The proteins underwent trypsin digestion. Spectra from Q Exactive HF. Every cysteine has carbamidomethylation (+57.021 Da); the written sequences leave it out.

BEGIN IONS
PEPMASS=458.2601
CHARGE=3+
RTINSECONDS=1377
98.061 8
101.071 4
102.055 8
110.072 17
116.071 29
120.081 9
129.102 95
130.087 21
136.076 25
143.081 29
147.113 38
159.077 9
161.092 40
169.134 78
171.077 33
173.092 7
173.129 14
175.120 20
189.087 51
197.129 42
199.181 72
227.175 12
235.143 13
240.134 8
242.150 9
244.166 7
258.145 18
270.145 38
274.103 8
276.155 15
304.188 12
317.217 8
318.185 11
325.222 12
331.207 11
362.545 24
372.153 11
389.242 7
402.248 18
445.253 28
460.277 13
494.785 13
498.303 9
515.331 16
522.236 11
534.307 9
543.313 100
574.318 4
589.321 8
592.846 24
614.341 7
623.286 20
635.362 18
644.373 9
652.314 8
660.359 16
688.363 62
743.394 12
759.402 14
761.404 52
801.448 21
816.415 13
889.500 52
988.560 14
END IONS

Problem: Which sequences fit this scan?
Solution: STVPVKTAEAIEK (prob. 99%)

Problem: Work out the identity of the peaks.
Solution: 102.055 [imm E], 129.102 [y1-H2O], 130.087 [y1-NH3], 147.113 [y1], 161.092 [a2], 169.134 [internal VP-CO], 171.077 [b2-H2O], 173.092 [internal TA], 189.087 [b2], 197.129 [internal VP], 258.145 [y2-H2O], 270.145 [b3-H2O], 276.155 [y2], 325.222 [internal PVK], 362.545 [y10(3+)], 389.242 [y3], 445.253 [y8(2+)], 460.277 [y4], 494.785 [y9(2+)], 534.307 [y10-H2O(2+)], 543.313 [y10(2+)], 589.321 [y5], 592.846 [y11(2+)], 660.359 [y6], 743.394 [y7-H2O], 761.404 [y7], 889.500 [y8], 988.560 [y9]
Likely also present: TGDELAGVR, 2+, precursor 459.24. Ions: 159.077 [b2], 175.120 [y1], 274.103 [b3], 331.207 [y3], 402.248 [y4], 515.331 [y5], 644.373 [y6], 759.402 [y7], 816.415 [y8]